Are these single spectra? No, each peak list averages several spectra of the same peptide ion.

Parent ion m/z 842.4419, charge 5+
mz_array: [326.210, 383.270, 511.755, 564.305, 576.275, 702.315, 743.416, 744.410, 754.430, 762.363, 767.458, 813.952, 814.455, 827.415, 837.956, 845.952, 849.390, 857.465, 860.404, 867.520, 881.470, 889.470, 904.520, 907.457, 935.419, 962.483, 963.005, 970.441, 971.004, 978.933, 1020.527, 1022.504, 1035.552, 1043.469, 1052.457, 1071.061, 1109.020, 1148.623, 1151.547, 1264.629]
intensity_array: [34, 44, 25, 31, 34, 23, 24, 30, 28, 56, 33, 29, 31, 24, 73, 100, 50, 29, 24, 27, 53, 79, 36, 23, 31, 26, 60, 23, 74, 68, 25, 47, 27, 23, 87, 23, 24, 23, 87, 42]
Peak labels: 767.458 [y7+] | 904.520 [y8+ +H] | 1035.552 [y9+ +M] | 845.952 [y15++] | 564.305 [y15+++] | 889.470 [y16++ +S] | 971.004 [y17++ +Y] | 1071.061 [y19++ +SL] | 383.270 [b4+] | 754.430 [b7+ +IEE] | 867.520 [b8+ +L] | 813.952 [y15-CH4SO++] | 857.465 [y16-CH4SO++] | 962.483 [y17-NH3++] | 814.455 [y15-CH4SO++ M+1]
Suggested sequence: GLVLIEELLVKEGIMDEGESLYSPANIM(ox)LMHHVTAALR [75%] or GLVLIEELLVKEGIM(ox)DEGESLYSPANIMLMHHVTAALR [10%]
Protein match: Protein translocase subunit SecA (secA, P10408) | Taxon: Escherichia coli

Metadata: Sample organism: Escherichia coli. Fragmented by HCD.